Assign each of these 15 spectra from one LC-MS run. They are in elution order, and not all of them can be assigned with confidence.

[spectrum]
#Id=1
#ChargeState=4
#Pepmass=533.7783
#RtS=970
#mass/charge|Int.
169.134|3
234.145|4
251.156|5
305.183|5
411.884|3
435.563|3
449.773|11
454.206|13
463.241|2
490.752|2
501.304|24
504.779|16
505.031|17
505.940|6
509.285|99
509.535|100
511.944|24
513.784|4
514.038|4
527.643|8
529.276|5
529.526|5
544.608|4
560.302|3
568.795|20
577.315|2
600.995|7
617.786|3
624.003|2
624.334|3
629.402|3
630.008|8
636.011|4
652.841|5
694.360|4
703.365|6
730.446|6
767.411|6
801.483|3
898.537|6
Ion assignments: 234.15 (y2 +SK), 305.18 (y3 +A), 501.30 (y5 +PV), 251.16 (y5 2+), 629.40 (y6 +K), 730.45 (y7 +T), 801.48 (y8 +A), 898.54 (y9 +P), 449.77 (y9 2+), 560.30 (y15 3+), 454.21 (b4), 617.79 (b10 2+), 544.61 (b14 3+), 568.80 (b10-H3PO4 2+), 652.84 (b12-H3PO4 2+), 703.37 (b13-H3PO4 2+), 767.41 (b14-H3PO4 2+), 509.29 (precursor-H3PO4 4+), 529.28 (precursor-H2O 4+), 529.53 (precursor-NH3 4+), 509.54 (precursor-H3PO4 4+ isotope)
Best match: [-17.0265]-QRADSRES[+79.9663]LKPATKPVASK
Probability correct: 0.55
Alternative assignments: [-17.0265]-QRADS[+79.9663]RESLKPATKPVASK 0.35
The site of the modification is ambiguous.

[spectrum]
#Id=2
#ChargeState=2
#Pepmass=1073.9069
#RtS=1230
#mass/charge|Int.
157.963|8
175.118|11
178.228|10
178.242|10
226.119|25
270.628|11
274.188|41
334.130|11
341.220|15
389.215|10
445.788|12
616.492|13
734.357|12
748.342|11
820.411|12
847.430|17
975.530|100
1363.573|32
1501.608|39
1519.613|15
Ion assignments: 175.12 (y1 +R), 274.19 (y2 +V), 389.22 (y3 +D), 748.34 (y6 +ETE), 1363.57 (y11), 1519.61 (y13-H3PO4)
Best match: SGPQC[+57.0215]SS[+79.9663]PTC[+57.0215]QEETEDVR
Probability correct: 0.75
Alternative assignments: SGPQC[+57.0215]S[+79.9663]SPTC[+57.0215]QEETEDVR 0.15
The site of the modification is ambiguous.

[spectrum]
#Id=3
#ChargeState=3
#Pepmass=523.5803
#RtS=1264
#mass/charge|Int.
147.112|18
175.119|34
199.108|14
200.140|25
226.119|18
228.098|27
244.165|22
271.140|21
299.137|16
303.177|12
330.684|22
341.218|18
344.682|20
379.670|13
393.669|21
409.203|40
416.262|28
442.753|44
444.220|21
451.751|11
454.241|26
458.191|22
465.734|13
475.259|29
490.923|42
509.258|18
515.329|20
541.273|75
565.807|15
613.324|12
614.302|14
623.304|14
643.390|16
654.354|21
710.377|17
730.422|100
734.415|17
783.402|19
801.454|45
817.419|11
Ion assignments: 175.12 (y1 +R), 444.22 (y4 +PGD), 541.27 (y5 +P), 271.14 (y5 2+), 654.35 (y6 +L), 783.40 (y7 +E), 509.26 (y9 2+ +PH), 393.67 (b6 2+), 458.19 (b7 2+ +E), 454.24 (b4-H3PO4), 344.68 (b6-H3PO4 2+), 409.20 (b7-H3PO4 2+), 490.92 (precursor-H3PO4 3+)
Best match: RVS[+79.9663]EPHELPPGDR
Probability correct: 0.99
Alternative assignments: none close

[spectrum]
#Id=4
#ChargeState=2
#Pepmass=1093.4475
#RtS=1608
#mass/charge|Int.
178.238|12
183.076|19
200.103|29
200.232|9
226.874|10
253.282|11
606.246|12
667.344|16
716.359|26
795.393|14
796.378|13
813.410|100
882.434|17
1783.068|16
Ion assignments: 716.36 (y6), 813.41 (y7 +P), 200.10 (b2 +AQ), 606.25 (b5 +ENY), 795.39 (y7-H2O), 796.38 (y7-NH3), 882.43 (y8-H3PO4), 183.08 (b2-NH3), 667.34 (int PPQTKD)
Best match: AQENYEGGEEVS[+79.9663]PPQTKDQ
Probability correct: 0.90
Alternative assignments: none close

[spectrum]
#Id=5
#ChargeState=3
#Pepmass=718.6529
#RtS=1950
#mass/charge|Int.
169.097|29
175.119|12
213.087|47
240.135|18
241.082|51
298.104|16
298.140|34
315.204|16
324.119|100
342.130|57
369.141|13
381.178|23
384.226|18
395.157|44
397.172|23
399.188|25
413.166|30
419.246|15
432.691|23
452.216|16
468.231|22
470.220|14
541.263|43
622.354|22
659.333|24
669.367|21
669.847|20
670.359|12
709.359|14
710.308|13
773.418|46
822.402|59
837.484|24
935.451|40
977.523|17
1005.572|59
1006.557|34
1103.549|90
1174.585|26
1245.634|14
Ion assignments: 315.20 (y3 +PAK), 935.45 (y8), 468.23 (y8 2+), 1103.55 (y10 +PA), 1174.59 (y11 +A), 1245.63 (y12 +A), 822.40 (y16 2+), 384.23 (y4-H3PO4), 837.48 (y8-H3PO4), 419.25 (y8-H3PO4 2+), 1005.57 (y10-H3PO4), 773.42 (y16-H3PO4 2+), 241.08 (b2-H3PO4), 342.13 (b3-H3PO4), 413.17 (b4-H3PO4), 710.31 (b7-H3PO4), 169.10 (int AP), 240.14 (int APA), 298.14 (int PAE), 399.19 (int ETAP), 470.22 (int PAETA), 541.26 (int PAETAA), 622.35 (int PAPVEK)
Best match: [+42.0106]-S[+79.9663]ETAPAETAAPAPVEKS[+79.9663]PAK
Probability correct: 0.85
Alternative assignments: [+42.0106]-SET[+79.9663]APAETAAPAPVEKS[+79.9663]PAK 0.15
The site of the modification is ambiguous.

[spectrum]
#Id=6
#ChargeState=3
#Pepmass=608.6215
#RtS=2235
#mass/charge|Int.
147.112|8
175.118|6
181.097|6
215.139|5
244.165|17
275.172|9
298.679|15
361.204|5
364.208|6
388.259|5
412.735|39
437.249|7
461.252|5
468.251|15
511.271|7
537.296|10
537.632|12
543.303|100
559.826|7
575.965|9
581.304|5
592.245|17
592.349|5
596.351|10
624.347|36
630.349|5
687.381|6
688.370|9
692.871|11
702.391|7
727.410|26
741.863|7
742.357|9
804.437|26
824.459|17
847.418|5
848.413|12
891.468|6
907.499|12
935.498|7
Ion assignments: 147.11 (y1 +K), 244.17 (y2 +P), 630.35 (y5 +TRE), 727.41 (y6 +P), 364.21 (y6 2+), 824.46 (y7 +P), 412.74 (y7 2+), 907.50 (y8-H3PO4), 742.36 (y13-NH3 2+), 624.35 (b6-H3PO4), 361.20 (b7-H3PO4 2+), 741.86 (b13-H3PO4 2+), 575.97 (precursor-H3PO4 3+), 581.30 (int PPTRE)
Best match: S[+79.9663]RTPSLPT[+79.9663]PPTREPK
Probability correct: 0.45
Alternative assignments: SRTPS[+79.9663]LPT[+79.9663]PPTREPK 0.30; SRT[+79.9663]PSLPT[+79.9663]PPTREPK 0.20
The site of the modification is ambiguous.

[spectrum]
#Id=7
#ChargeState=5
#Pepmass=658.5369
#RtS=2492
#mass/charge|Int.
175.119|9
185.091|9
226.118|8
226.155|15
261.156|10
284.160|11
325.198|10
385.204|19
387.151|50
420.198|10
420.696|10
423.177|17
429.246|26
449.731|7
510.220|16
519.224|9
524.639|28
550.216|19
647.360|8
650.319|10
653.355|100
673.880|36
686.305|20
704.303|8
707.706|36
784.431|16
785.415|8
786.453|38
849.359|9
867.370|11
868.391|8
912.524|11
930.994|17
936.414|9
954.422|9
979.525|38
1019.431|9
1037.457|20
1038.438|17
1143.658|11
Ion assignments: 261.16 (y2 +NK), 429.25 (y4 +PA), 784.43 (y8), 912.52 (y9 +K), 673.88 (y13 2+), 786.45 (y15 2+ +PK), 524.64 (y15 3+), 930.99 (y18 2+ +SSD), 979.53 (y19 2+ +P), 653.36 (y19 3+), 707.71 (y20 3+ +Y), 423.18 (b3 +VRS[+79.9663]), 867.37 (b7), 325.20 (b3-H3PO4), 686.31 (b6-H2O), 849.36 (b7-H2O), 385.20 (b7-H3PO4 2+), 1038.44 (b9-NH3), 519.22 (b9-H2O 2+), 185.09 (int PS), 226.16 (int PK), 387.15 (int PSSD)
Best match: VRS[+79.9663]PPSYSTLYPSSDPKPSHLKGQVAPANK
Probability correct: 0.85
Alternative assignments: none close

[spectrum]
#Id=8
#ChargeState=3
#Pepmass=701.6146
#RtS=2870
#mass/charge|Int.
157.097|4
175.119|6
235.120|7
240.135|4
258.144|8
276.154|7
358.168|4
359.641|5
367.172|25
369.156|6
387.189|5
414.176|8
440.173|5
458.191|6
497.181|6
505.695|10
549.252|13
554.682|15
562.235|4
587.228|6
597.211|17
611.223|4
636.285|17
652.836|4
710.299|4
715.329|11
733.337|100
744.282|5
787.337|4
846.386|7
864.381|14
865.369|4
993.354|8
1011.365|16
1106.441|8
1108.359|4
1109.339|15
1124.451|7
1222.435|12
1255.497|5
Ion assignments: 276.15 (y2 +EK), 549.25 (y5 +GSE), 636.29 (y6 +S), 733.34 (y7 +P), 367.17 (y7 2+), 864.38 (y8 +M), 787.34 (y14 2+), 258.14 (y2-H2O), 387.19 (y3-H2O), 715.33 (y7-H2O), 358.17 (y7-H2O 2+), 1108.36 (b9-H2O), 1109.34 (b9-NH3), 554.68 (b9-H2O 2+), 1222.44 (b10-NH3), 611.22 (b10-H2O 2+), 235.12 (int PH), 458.19 (int PSGSE), 587.23 (int PSGSEE), 597.21 (int PHC[+57.0215]SD)
Best match: QS[+79.9663]SFPHC[+57.0215]SDLMPSGSEEK
Probability correct: 0.45
Alternative assignments: QSS[+79.9663]FPHC[+57.0215]SDLMPSGSEEK 0.40
The site of the modification is ambiguous.

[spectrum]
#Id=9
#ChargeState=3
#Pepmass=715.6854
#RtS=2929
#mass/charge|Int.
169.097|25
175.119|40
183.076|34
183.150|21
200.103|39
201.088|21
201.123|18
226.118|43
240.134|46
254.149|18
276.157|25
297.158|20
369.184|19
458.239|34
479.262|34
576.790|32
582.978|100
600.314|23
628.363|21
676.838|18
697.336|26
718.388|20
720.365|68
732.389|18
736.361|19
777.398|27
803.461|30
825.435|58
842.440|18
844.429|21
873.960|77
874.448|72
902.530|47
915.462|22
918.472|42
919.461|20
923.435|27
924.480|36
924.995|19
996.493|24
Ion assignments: 175.12 (y1 +R), 915.46 (y8), 458.24 (y8 2+), 200.10 (b2 +AQ), 576.79 (y11-H3PO4 2+), 676.84 (y13-H3PO4 2+), 720.37 (y14-H3PO4 2+), 825.44 (y16-H3PO4 2+), 873.96 (y17-H3PO4 2+), 924.48 (y18-H3PO4 2+), 183.08 (b2-NH3)
Best match: AQTPPISSLPAS[+79.9663]PSDEVGRR
Probability correct: 0.85
Alternative assignments: none close

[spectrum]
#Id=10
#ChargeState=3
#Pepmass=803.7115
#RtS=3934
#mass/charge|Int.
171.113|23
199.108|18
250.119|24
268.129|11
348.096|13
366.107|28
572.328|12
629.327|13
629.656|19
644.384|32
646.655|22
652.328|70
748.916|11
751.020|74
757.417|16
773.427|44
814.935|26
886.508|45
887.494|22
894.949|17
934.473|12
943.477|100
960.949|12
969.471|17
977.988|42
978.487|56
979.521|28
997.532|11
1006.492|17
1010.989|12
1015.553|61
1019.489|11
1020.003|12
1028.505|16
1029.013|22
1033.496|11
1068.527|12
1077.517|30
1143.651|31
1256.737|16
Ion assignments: 644.38 (y5), 773.43 (y6 +E), 886.51 (y7 +L), 1015.55 (y8 +E), 1143.65 (y9 +K), 572.33 (y9 2+), 1256.74 (y10 +L), 757.42 (y12 2+ +QE), 814.94 (y13 2+ +D), 894.95 (y14 2+ +C[+57.0215]), 943.48 (y15 2+ +P), 751.02 (y18 3+ +PTS[+79.9663]), 934.47 (y15-H2O 2+), 977.99 (y16-H3PO4 2+), 1028.51 (y17-H3PO4 2+), 171.11 (int PT-CO), 199.11 (int PT), 348.10 (int PTS[+79.9663]-H2O), 366.11 (int PTS[+79.9663]), 978.49 (y16-H3PO4 2+ isotope), 1029.01 (y17-H3PO4 2+ isotope)
Best match: SAPTS[+79.9663]PC[+57.0215]DQELKELENNIRK
Probability correct: 0.98
Alternative assignments: none close

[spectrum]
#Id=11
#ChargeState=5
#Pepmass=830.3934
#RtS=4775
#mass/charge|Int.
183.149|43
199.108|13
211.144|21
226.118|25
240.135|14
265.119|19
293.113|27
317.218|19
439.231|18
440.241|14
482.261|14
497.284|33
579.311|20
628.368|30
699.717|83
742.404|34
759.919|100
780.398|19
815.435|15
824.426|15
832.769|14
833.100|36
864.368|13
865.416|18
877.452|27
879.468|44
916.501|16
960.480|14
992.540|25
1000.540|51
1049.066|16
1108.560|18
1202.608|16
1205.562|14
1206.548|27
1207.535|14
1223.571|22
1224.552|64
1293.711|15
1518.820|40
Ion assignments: 780.40 (y20 3+), 865.42 (y23 3+ +PTG), 293.11 (b2 +YE), 265.12 (a2)
Best match: YEPIPFSASMNESTPTGITDHIAQGPEPNLEES[+79.9663]PKRK
Probability correct: 0.40
Alternative assignments: YEPIPFSASMNEST[+79.9663]PTGITDHIAQGPEPNLEESPKRK 0.10
The site of the modification is ambiguous.

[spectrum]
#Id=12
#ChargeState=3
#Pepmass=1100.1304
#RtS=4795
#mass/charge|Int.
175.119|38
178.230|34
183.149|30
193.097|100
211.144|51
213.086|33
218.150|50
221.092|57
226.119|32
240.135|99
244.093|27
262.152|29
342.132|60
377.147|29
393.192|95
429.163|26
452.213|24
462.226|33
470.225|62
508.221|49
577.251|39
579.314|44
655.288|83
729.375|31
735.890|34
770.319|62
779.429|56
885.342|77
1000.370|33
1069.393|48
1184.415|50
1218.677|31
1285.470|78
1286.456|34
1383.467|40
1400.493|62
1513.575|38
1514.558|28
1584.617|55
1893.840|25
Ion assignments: 175.12 (y1 +R), 262.15 (y2 +S), 393.19 (y3 +M), 508.22 (y4 +D), 655.29 (y5 +F), 770.32 (y6 +D), 885.34 (y7 +D), 1000.37 (y8 +D), 221.09 (b2 +GY), 1069.39 (y9-H3PO4), 1184.42 (y10-H3PO4), 1285.47 (y11-H3PO4), 1400.49 (y12-H3PO4), 1513.58 (y13-H3PO4), 1584.62 (y14-H3PO4), 377.15 (b4-H2O), 193.10 (a2), 183.15 (int PL-CO), 211.14 (int PL), 213.09 (int PD), 244.09 (int DQ), 342.13 (int PDE), 429.16 (int SPDE), 470.23 (int PDEK)
Best match: GYSSLDQSPDEKPLVALDTDS[+79.9663]DDDFDMSR
Probability correct: 0.99
Alternative assignments: none close

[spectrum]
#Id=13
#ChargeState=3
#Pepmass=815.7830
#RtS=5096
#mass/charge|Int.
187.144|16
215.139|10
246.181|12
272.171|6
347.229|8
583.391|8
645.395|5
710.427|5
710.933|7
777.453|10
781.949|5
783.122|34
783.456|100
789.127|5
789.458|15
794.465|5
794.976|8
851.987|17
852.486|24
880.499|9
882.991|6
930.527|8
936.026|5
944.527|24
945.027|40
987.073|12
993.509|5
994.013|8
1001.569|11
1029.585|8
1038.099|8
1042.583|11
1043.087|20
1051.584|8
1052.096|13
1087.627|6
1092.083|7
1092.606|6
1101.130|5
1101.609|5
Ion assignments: 246.18 (y2 +VK), 347.23 (y3 +T), 645.40 (y6 +GQI), 215.14 (b2 +TI), 583.39 (b5 +VIR), 710.43 (b12 2+), 993.51 (b17 2+), 882.99 (y16-H3PO4 2+), 794.47 (b14-H3PO4 2+), 851.99 (b15-H3PO4 2+), 880.50 (b16-H3PO4 2+), 944.53 (b17-H3PO4 2+), 1051.58 (b19-H3PO4 2+), 1101.13 (b20-H3PO4 2+), 187.14 (a2), 783.12 (precursor-H3PO4 3+), 710.93 (b12 2+ isotope), 852.49 (b15-H3PO4 2+ isotope), 945.03 (b17-H3PO4 2+ isotope), 994.01 (b17 2+ isotope)
Best match: TIVIRPPFLRPEVS[+79.9663]DGQITVK
Probability correct: 0.99
Alternative assignments: none close

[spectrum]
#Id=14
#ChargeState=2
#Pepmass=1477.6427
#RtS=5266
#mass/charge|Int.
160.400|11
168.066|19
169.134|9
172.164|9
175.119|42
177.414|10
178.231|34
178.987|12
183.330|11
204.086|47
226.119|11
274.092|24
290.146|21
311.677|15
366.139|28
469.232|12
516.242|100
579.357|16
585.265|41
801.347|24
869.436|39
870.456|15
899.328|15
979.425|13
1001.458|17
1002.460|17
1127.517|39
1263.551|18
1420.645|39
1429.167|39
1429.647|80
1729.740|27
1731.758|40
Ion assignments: 175.12 (y1 +R), 290.15 (y2 +D), 516.24 (y4 +PE), 899.33 (y7 +TDS[+79.9663]), 869.44 (b7), 1127.52 (b9 +EE), 585.27 (y5-H3PO4), 801.35 (y7-H3PO4), 1001.46 (y9-H3PO4), 1729.74 (y15-H3PO4), 1263.55 (y21-H3PO4 2+), 469.23 (int EPEL), 1002.46 (y9-H3PO4 isotope)
Best match: KTTLYFDEEPELEMESLTDS[+79.9663]PEDR
Probability correct: 0.90
Alternative assignments: none close

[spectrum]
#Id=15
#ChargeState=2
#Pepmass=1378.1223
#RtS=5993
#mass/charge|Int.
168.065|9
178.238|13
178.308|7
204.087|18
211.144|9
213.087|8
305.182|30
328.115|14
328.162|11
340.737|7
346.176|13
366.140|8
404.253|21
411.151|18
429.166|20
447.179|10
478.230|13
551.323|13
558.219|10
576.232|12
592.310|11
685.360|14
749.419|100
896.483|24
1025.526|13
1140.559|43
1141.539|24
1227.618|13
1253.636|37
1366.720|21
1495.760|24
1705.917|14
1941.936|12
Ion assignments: 305.18 (y3 +SAK), 404.25 (y4 +V), 551.32 (y5 +F), 749.42 (y7 +PT), 896.48 (y8 +F), 1025.53 (y9 +E), 1140.56 (y10 +D), 1253.64 (y11 +I), 1366.72 (y12 +I), 1495.76 (y13 +E), 1705.92 (y15 +PI), 447.18 (b4), 1941.94 (y17-H2O), 328.12 (b3-H2O), 429.17 (b4-H2O), 576.23 (b5-H2O), 211.14 (int PI), 346.18 (int FPT)
Best match: ESETFSDSS[+79.9663]PIEIIDEFPTFVSAK
Probability correct: 0.65
Alternative assignments: ESETFSDS[+79.9663]SPIEIIDEFPTFVSAK 0.15; ESETFS[+79.9663]DSSPIEIIDEFPTFVSAK 0.10
The site of the modification is ambiguous.

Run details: Species of origin: Mus musculus. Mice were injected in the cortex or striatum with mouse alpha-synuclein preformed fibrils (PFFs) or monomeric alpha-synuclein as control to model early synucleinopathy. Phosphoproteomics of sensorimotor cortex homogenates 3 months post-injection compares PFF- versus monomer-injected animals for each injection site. Recorded for this sample: strain: C57; material: sensorimotor cortex homogenate; treatment: monomeric alpha-synuclein (control); time: 3 months post-injection; extract: phosphopeptide enrichment (PolyMAC). Enzyme used for proteolysis: trypsin. Fragment spectra were generated by HCD and measured on Orbitrap Fusion Lumos.